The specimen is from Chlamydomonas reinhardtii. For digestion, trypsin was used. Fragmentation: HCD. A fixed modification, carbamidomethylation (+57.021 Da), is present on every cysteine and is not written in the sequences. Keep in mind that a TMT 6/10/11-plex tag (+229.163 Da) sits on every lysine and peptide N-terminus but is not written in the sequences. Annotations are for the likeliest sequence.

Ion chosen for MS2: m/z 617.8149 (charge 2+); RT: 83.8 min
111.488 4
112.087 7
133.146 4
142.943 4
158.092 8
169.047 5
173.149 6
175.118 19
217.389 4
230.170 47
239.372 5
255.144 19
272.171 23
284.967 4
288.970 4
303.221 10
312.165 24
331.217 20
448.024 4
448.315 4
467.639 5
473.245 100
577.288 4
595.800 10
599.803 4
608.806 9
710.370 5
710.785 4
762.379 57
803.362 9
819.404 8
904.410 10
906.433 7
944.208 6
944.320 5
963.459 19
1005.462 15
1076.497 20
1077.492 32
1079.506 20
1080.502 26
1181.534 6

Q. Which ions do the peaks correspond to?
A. 473.245: y5, 762.379: b6, 230.170: tag ion, 312.165: y3-NH3, 272.171: y2, 331.217: b1, 963.459: b9, 175.118: y1, 255.144: y2-NH3, 904.410: y10, 303.221: a1, 803.362: y9, 608.806: p-H2O++, 819.404: b7, 158.092: y1-NH3, 112.087: R-NH3 immonium, 906.433: b8

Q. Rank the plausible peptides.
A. TTGTGDGSGPR, 99%

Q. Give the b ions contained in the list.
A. b1, b6, b7, b8 and b9.

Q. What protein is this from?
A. Flagellar associated protein (CHLRE_03g144887v5, A0A2K3DV63), residues 2723 to 2733.

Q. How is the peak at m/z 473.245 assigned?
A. The peak at m/z 473.245 is y5: the last 5 residues (GSGPR), charge 1+.